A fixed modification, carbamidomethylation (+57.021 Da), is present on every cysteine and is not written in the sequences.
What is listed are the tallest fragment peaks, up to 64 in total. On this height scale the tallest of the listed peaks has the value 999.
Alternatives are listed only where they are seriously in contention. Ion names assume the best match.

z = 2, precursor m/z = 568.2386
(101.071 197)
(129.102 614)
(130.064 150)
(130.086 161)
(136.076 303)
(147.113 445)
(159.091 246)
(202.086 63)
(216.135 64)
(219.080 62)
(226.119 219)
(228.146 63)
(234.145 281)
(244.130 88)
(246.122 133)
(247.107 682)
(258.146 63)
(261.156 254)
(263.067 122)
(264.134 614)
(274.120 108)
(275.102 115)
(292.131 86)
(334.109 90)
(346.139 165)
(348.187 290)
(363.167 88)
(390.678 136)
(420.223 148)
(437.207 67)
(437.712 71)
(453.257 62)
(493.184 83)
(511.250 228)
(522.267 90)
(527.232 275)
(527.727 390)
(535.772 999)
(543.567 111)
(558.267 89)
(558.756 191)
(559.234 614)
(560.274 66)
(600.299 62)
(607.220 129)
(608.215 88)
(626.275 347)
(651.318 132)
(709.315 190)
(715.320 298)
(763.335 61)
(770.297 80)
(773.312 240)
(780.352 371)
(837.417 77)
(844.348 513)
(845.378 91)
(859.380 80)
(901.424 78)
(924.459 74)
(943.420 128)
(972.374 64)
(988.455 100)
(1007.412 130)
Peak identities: 101.071 = a1, 129.102 = y1-H2O, 130.086 = y1-NH3, 136.076 = Y immonium, 147.113 = y1, 219.080 = int(AM[Oxidation]), 244.130 = y2-NH3, 261.156 = y2, 263.067 = int(M[Oxidation]D), 264.134 = a2, 274.120 = b2-H2O, 275.102 = b2-NH3, 292.131 = b2, 334.109 = int(AM[Oxidation]D), 346.139 = b3-NH3, 348.187 = y3, 363.167 = b3, 511.250 = y4, 559.234 = p-H2O^2, 607.220 = b5-H2O, 626.275 = y5, 709.315 = y6-CH4SO, 773.312 = y6, 780.352 = y7-CH4SO, 844.348 = y7, 943.420 = y8-CH4SO, 1007.412 = y8
Match: QYAM[Oxidation]DYSNK - 99%
PTMs: oxidation on M4 | Chemical formula: C48H70N12O18S | Calculated mass: 1134.4652 Da | Precursor error: -2.2 ppm | Intensity explained: 53% | Protein: Interferon-induced protein with tetratricopeptide repeats 3 (IFIT3, O14879) | Location: 312-320 | Species: Homo sapiens | Neutral mass: 1134.463 Da | Order taken from the database: none

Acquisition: Sample from Homo sapiens. Protein digestion was performed with trypsin. Frag. method: HCD.